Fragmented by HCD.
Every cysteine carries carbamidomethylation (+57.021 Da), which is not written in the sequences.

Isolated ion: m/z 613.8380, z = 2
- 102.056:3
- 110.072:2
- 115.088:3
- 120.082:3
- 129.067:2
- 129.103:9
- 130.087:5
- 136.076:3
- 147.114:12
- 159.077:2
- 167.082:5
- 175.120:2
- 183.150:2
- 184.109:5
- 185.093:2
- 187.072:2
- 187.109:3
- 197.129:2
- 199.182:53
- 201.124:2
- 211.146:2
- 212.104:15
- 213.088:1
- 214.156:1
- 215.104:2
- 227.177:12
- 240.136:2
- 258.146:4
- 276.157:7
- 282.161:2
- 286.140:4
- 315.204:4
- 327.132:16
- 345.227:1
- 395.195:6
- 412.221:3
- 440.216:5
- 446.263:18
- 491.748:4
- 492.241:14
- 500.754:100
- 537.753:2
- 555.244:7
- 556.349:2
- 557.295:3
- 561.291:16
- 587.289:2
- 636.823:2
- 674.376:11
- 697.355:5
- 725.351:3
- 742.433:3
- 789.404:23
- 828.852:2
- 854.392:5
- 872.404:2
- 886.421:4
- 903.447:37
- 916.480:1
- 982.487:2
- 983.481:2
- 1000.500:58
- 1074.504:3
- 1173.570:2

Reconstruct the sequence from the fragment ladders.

Converting the precursor at m/z 613.8380 (2+) to neutral mass gives 1225.661 Da.

y series, C-terminal residue first, counted from water plus a proton (19.018):
y1 147.114: +128.096 = K
y2 276.157: +129.043 = E
y4 446.263: +170.106 = a gap that may be A + V, or G + L/I (this step gives no order)
y5 561.291: +115.028 = D
y6 674.376: +113.085 = L/I
y7 789.404: +115.028 = D
y8 903.447: +114.043 = N
y9 1000.500: +97.053 = P
Between the last y ion and the whole peptide (MH+): 226.17 = a mass that would fit L/I + L/I

The steps fix [226.17]PNDLD[170.106]EK, where a mass stands for residues that they leave open. Each L may be isoleucine.

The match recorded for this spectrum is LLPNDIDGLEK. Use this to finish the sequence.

226.17: LL, 226.168 by calculation
170.106: GL, 170.106 by calculation
Calculated mass 1225.655 Da; observed 1225.661 Da.

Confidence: very strong, 99%
Peak assignments: 147.114: y1, 276.157: y2, 446.263: y4, 561.291: y5, 674.376: y6, 789.404: y7, 903.447: y8, 1000.500: y9, 500.754: y9^2, 557.295: y10^2, 227.177: b2, 129.103: y1-18, 130.087: y1-17, 258.146: y2-18, 886.421: y8-17, 982.487: y9-18, 983.481: y9-17, 491.748: y9-18^2, 492.241: y9-17^2, 199.182: a2, 183.150: int LP-28, 184.109: int PN-28, 211.146: int LP, 212.104: int PN, 286.140: int IDG, 327.132: int PND, 440.216: int LPND, 555.244: int PNDID, 102.056: imm(E)